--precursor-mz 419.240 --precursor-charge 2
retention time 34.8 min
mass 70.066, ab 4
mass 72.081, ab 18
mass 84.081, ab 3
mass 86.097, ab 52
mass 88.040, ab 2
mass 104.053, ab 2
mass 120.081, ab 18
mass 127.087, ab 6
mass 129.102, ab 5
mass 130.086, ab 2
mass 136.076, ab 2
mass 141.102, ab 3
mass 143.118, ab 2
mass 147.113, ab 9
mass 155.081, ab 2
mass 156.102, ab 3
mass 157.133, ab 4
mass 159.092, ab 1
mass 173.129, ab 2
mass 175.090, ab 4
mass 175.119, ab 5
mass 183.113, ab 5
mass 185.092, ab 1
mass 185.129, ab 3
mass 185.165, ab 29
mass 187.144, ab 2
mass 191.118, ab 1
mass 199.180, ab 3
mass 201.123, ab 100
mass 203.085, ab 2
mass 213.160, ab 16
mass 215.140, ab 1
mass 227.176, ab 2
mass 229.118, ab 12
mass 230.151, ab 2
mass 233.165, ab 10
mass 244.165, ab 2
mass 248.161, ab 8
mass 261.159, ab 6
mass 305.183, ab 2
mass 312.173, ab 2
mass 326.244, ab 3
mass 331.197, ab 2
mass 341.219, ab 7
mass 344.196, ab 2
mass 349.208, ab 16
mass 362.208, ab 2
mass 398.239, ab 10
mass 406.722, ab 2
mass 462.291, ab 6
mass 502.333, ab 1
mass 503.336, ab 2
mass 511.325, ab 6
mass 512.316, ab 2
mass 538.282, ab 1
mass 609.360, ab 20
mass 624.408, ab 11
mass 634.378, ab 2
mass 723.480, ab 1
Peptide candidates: {"DLFITTK": "tentative, 50%", "DIFITTK": "tentative, 50%"}
Mass alone cannot separate the I and L versions.
Ions assigned (first sequence): 201.123 [a2], 86.097 [Imm-L/I], 609.360 [y5], 120.081 [Imm-F], 349.208 [y3], 229.118 [b2], 233.165 [LF-CO internal], 147.113 [y1], 248.161 [y2], 462.291 [y4], 261.159 [LF internal], 129.102 [y1-H2O], 84.081 [Imm-K-NH3], 130.086 [y1-NH3], 88.040 [a1], 187.144 [IT-CO internal], 362.208 [FIT internal], 331.197 [y3-H2O], 230.151 [y2-H2O], 305.183 [y5++], 344.196 [FIT-H2O internal], 215.140 [IT internal]
Likely interfering peptide: LVILGPPK (2+, m/z 418.78): 213.160 [b2], 244.165 [y2], 326.244 [b3], 341.219 [y3], 398.239 [y4], 511.325 [y5], 624.408 [y6], 723.480 [y7]

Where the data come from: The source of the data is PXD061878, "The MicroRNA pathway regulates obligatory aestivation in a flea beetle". The biological source of the sample is Psylliodes chrysocephalus. Sample conditions: material: whole body, adult females (pool of 4). Digested with trypsin. How were the spectra acquired? On Q Exactive, using HCD.